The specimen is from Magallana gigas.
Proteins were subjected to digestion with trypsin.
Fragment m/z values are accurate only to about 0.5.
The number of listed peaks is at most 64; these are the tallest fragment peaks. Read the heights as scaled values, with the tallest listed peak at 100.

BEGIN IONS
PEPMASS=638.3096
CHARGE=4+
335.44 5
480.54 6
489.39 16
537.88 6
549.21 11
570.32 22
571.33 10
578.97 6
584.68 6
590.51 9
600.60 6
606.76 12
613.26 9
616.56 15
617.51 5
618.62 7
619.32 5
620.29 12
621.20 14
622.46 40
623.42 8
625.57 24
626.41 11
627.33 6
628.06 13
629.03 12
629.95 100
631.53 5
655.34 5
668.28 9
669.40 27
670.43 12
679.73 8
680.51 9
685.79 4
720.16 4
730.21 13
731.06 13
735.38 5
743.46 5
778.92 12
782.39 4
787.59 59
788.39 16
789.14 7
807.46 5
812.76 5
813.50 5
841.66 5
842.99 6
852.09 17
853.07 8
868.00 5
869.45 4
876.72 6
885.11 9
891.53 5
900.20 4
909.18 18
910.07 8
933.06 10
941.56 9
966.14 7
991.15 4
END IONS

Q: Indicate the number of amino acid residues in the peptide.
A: The peptide is 22 residues long.

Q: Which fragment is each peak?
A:
y4: 570.32
y5: 669.40
y6: 782.39
y7: 869.45
y10(2+): 622.46
y11(2+): 679.73
y13(2+): 787.59
y14(2+): 852.09
y15(2+): 909.18
y16(2+): 966.14
y17(3+): 668.28
b5: 549.21
b6: 620.29
b9(2+): 489.39
b16(2+): 885.11
b16(3+): 590.51
b17(2+): 941.56
b17(3+): 628.06
b18(2+): 991.15
y4 13C: 571.33
y5 13C: 670.43

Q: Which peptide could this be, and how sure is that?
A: YKDAAANNENTDMKDSLVFYLK, 0.99

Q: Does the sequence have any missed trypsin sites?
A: The peptide has 2, after K2 and K14.

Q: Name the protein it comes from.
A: 14-3-3 protein zeta (CGI_10014966, K1P9N7), residues 116 to 137.